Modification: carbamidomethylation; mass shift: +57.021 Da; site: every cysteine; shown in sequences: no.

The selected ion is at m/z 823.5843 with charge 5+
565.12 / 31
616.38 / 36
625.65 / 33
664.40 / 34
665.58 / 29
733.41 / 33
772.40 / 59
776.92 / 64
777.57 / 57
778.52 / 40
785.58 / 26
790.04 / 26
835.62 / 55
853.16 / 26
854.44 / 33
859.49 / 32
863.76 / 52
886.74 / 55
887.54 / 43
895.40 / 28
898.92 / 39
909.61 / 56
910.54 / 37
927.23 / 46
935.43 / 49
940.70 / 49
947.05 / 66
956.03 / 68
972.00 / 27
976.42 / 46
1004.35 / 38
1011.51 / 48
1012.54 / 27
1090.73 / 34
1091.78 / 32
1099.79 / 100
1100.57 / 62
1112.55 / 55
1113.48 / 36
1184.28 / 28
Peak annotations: y5 (565.12), y6 +V (664.40), y7 +L (777.57), y8 +Y (940.70), y9 +A (1011.51), y10 +T (1112.55), y19²⁺ (1099.79), b14²⁺ (909.61), b21³⁺ (886.74), b23³⁺ +AH (956.03), b29³⁺ (1184.28), y9+i (1012.54), y10+i (1113.48)
Leading candidate: VNYKDRSPCYGYQWVSEEHEEAHHTAYLVFSPSK (probable, 90%)
Modifications: only the fixed ones | Elemental formula: C185H261N49O57S | Intensity explained: 37% | Cleavages seen: 10 of 33 | Taxon: Homo sapiens | Neutral mass: 4112.885 Da | Stretches of unproven order: V1-W14, S16-E21, A22-H23, F30-K34

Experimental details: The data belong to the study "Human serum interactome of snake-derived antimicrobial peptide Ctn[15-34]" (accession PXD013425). The sample derives from Homo sapiens. Proteins were cut into peptides with trypsin. The peptide ions were fragmented by CID; the mass spectrometer was LTQ Orbitrap Velos. MS2 resolution: low (0.5 m/z tolerance).